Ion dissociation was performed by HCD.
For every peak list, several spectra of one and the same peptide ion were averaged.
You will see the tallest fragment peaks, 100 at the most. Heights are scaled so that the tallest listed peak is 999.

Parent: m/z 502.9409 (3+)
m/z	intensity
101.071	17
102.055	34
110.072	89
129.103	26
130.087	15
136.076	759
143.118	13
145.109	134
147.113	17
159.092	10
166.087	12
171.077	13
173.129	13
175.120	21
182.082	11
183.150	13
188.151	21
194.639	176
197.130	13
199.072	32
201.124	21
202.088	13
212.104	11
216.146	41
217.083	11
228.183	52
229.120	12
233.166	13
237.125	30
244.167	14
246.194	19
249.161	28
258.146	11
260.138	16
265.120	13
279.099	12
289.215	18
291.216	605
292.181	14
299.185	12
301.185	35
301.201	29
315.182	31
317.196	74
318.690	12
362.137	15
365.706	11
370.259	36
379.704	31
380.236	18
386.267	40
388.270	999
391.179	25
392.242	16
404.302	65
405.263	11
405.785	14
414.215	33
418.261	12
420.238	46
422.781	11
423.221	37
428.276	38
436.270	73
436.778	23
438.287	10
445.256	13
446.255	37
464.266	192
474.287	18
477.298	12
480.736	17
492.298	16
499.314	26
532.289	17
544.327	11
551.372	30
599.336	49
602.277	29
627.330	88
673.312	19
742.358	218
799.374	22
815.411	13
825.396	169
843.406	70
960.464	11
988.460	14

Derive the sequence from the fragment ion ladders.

Precursor (3+) at m/z 502.9409: neutral mass 1505.801 Da.

b series (read from the N-terminus; start 1.007, a proton):
b1 216.146: +215.139 = A with the terminal +144.10
b2 317.196: +101.050 = T
b3 464.266: +147.070 = F
b4 627.330: +163.064 = Y
b5 742.358: +115.028 = D
b6 843.406: +101.048 = T
Beyond the last b ion, up to the whole peptide (MH+, less water): 645.39 = unidentified residues

What the steps support is (itraq4)-ATFYDT{645.39}; they leave the rest open.

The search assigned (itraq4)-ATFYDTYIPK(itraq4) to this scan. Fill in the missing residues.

645.39 = YIPK(itraq4) (calculated 645.397)
Its calculated mass is 1505.801 Da, and the precursor gives 1505.801.

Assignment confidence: 0.99
Peak identities: Imm-Y 136.08, cleaved tag 145.11, a1 188.15, y2++ 194.64, int. DT-H2O 199.07, b1 216.15, int. DT 217.08, int. TY-CO 237.13, int. TY 265.12, int. YD 279.10, y1 291.22, b2-H2O 299.19, b2 317.20, y2-H2O 370.26, y2 388.27, a3 436.27, b3-H2O 446.26, b3 464.27, a4 599.34, b4 627.33, b5 742.36, a6 815.41, b6-H2O 825.40, b6 843.41, b7-H2O 988.46